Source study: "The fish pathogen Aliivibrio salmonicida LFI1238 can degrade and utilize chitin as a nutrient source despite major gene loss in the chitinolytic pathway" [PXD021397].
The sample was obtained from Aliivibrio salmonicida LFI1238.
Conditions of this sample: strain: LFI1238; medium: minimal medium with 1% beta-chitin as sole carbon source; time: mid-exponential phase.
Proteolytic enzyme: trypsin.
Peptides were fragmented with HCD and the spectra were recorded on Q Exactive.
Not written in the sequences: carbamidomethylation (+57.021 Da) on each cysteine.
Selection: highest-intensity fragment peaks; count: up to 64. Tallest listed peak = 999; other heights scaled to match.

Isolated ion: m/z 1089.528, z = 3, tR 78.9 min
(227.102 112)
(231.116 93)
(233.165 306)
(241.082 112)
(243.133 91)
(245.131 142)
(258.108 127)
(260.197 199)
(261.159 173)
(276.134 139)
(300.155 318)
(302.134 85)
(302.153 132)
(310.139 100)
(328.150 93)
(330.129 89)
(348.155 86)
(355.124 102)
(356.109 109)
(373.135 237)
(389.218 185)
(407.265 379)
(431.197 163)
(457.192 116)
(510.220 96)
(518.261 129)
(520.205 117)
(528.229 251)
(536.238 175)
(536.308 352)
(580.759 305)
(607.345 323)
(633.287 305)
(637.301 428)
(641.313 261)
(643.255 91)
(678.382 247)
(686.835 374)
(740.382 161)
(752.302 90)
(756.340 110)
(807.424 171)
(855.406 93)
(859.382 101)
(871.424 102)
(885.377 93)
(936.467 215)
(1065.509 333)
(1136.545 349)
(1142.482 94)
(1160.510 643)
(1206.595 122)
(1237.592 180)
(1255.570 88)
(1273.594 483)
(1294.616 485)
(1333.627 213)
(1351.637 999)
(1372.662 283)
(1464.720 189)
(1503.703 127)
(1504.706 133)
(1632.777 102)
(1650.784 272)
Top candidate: LFQEDPETEAIVMIGEIGGTAEEEAAEFIK
Confidence: 0.99
Modified residues: none | Elemental formula: C144H224N32O52S | Calculated mass: 3265.5588 Da | Share of listed intensity explained: 80% | Bonds covered: 23 of 29 | Protein: Succinate--CoA ligase [ADP-forming] subunit alpha (sucD, B6EHV7) | Taxon: Aliivibrio salmonicida | Precursor neutral mass: 3265.562 Da
Annotated peaks:
* 227.10 = PE internal
* 231.12 = VM internal
* 233.17 = a_2
* 243.13 = EI internal
* 245.13 = MI internal
* 258.11 = QE internal
* 260.20 = y_2
* 261.16 = b_2
* 276.13 = FQ internal
* 300.16 = IGE internal
* 302.13 = TEA internal
* 302.15 = MIG internal
* 310.14 = PET-H2O internal
* 328.15 = PET internal
* 330.13 = AEE internal
* 348.16 = AEF internal
* 355.12 = QED-H2O internal
* 373.14 = QED internal
* 389.22 = b_3
* 407.27 = y_3
* 431.20 = MIGE internal
* 457.19 = PETE internal
* 518.26 = b_4
* 520.21 = FQED internal
* 528.23 = PETEA internal
* 536.31 = y_4
* 607.35 = y_5
* 633.29 = b_5
* 641.31 = PETEAI internal
* 678.38 = y_6
* 807.42 = y_7
* 859.38 = b_7
* 936.47 = y_8
* 1065.51 = y_9
* 1136.55 = y_10
* 1160.51 = b_10
* 1237.59 = y_11
* 1273.59 = b_11
* 1294.62 = y_12
* 1333.63 = y_13-H2O
* 1351.64 = y_13
* 1372.66 = b_12
* 1464.72 = y_14
* 1503.70 = b_13
* 1504.71 = b_13 M+1
* 1632.78 = y_16-H2O
* 1650.78 = y_16